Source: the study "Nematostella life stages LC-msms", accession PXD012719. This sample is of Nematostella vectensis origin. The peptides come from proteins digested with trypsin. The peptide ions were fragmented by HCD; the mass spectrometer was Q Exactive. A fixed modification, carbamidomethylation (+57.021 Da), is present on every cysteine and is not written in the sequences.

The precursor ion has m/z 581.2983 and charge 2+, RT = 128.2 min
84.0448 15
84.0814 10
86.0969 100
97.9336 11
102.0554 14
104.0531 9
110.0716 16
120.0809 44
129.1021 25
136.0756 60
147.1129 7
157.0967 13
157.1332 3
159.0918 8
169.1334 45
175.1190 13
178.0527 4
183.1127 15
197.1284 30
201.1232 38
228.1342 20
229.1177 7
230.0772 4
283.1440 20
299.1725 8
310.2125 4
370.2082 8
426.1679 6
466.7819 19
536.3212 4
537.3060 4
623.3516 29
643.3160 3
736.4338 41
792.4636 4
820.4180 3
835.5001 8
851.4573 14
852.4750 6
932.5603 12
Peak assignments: {"86.10": "imm. L/I", "120.08": "imm. F", "136.08": "imm. Y", "175.12": "y1", "183.11": "internal IS-18", "201.12": "internal IS", "229.12": "internal DI", "283.14": "a2", "426.17": "b3", "536.32": "y4", "623.35": "y5", "736.43": "y6", "851.46": "y7"}
Possible sequences:
* YFDISTLFR (confidence 99%)
Modified residues: none | Formula: C56H80N12O15 | Mass error: -3.9 ppm | Backbone bonds with an ion: 5 of 8 | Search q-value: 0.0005 | Observed mass: 1160.582 Da